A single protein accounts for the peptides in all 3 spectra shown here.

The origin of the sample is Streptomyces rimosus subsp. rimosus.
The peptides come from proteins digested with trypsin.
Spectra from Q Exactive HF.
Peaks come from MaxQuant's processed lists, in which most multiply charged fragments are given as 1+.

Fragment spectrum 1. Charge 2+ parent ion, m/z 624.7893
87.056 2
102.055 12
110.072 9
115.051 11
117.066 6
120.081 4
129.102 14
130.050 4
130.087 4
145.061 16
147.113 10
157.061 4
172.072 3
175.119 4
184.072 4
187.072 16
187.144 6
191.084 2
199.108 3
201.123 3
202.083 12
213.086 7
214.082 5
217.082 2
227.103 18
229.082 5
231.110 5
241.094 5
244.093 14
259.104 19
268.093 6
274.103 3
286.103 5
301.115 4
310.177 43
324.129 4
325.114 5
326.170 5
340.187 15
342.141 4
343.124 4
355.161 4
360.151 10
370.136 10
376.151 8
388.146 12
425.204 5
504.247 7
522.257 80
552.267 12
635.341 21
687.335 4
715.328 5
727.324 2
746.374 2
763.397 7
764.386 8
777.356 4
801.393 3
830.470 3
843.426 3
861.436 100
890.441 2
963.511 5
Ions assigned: {"y_1 +K": 147.113, "y_2 +Y": 310.177, "y_3 +D": 425.204, "y_4 +P": 522.257, "y_5 +L": 635.341, "y_6 +E": 764.386, "y_7 +P": 861.436, "b_2 +SG": 145.061, "b_3 +G": 202.083, "b_4 +G": 259.104, "b_5 +E": 388.146, "b_8 +PEL": 727.324, "y_1-H2O": 129.102, "y_1-NH3": 130.087, "y_4-H2O": 504.247, "y_6-H2O": 746.374, "y_7-H2O": 843.426, "b_3-H2O": 184.072, "b_4-H2O": 241.094, "b_5-H2O": 370.136, "a_2": 117.066, "a_4": 231.110, "a_5": 360.151, "internal GG-CO": 87.056, "internal GG": 115.051, "internal GGG": 172.072, "internal GE": 187.072, "internal EP-CO": 199.108, "internal PD": 213.086, "internal EP": 227.103, "internal GGE": 244.093, "internal GGGE": 301.115, "internal LPD": 326.170, "internal PEL": 340.187, "internal PDY": 376.151, "internal PELPD": 552.267, "internal PELPDY": 715.328, "immonium E": 102.055}
Best match: SGGGEPELPDYK
Assignment confidence: very high

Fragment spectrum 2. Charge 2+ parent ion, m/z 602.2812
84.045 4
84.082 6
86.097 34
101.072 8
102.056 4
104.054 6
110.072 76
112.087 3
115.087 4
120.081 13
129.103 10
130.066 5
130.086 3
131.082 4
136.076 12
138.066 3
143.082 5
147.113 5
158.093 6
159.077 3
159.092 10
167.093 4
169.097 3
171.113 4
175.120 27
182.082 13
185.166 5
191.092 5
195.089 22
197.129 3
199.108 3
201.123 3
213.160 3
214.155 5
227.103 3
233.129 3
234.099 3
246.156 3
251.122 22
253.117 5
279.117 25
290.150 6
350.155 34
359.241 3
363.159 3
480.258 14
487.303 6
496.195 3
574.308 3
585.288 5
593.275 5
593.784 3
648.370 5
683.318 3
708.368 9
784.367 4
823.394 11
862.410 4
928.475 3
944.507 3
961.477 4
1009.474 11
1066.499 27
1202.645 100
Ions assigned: {"y_1 +R": 175.120, "y_2 +A": 246.156, "y_4 +AY": 480.258, "y_6 +LD": 708.368, "y_7 +D": 823.394, "y_8 +W": 1009.474, "y_9 +G": 1066.499, "b_2 +HG": 195.089, "b_4 +WD": 496.195, "y_1-NH3": 158.093, "b_3-H2O": 363.159, "a_2": 167.093, "parent-H2O++": 593.275, "immonium L/I": 86.097, "immonium H": 110.072, "immonium R-NH3": 112.087, "immonium Y": 136.076, "immonium W": 159.092}
Best match: HGWDLDAYAR
Assignment confidence: very high

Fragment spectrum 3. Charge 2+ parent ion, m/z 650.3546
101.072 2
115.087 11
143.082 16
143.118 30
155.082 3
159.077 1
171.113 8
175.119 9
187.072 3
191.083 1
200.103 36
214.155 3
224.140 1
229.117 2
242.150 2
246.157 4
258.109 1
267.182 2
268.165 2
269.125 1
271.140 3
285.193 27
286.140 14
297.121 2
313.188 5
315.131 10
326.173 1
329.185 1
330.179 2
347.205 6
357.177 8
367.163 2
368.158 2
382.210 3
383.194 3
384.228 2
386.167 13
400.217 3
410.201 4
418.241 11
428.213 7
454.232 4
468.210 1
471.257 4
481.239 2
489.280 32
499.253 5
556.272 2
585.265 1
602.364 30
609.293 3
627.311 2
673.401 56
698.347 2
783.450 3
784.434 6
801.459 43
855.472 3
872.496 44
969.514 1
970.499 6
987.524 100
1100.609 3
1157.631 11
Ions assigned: {"y_1 +R": 175.119, "y_2 +A": 246.157, "y_3 +T": 347.205, "y_4 +A": 418.241, "y_5 +A": 489.280, "y_6 +I": 602.364, "y_7 +A": 673.401, "y_8 +Q": 801.459, "y_9 +A": 872.496, "y_10 +D": 987.524, "y_11 +I": 1100.609, "y_12 +G": 1157.631, "b_2 +AA": 143.082, "b_3 +G": 200.103, "b_4 +I": 313.188, "b_5 +D": 428.213, "b_6 +A": 499.253, "b_7 +Q": 627.311, "b_8 +A": 698.347, "y_3-NH3": 330.179, "y_8-H2O": 783.450, "y_8-NH3": 784.434, "y_9-NH3": 855.472, "y_10-H2O": 969.514, "y_10-NH3": 970.499, "b_5-H2O": 410.201, "b_6-H2O": 481.239, "a_2": 115.087, "a_4": 285.193, "a_5": 400.217, "a_6": 471.257, "internal GI-CO": 143.118, "internal DA-CO": 159.077, "internal GI": 171.113, "internal DA": 187.072, "internal ID": 229.117, "internal AGI": 242.150, "internal AQA": 271.140, "internal GID": 286.140, "internal DAQ": 315.131, "internal AGID": 357.177, "internal AQAI": 384.228, "internal DAQA": 386.167, "immonium Q": 101.072}
Best match: AAGIDAQAIAATAR
Assignment confidence: very high

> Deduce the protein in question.
Transketolase 2 (tktB, A0ABY3YVY9).

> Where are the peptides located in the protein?
HGWDLDAYAR (197-206), SGGGEPELPDYK (299-310), AAGIDAQAIAATAR (603-616).

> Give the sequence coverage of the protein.
36 out of 623 residues (6%).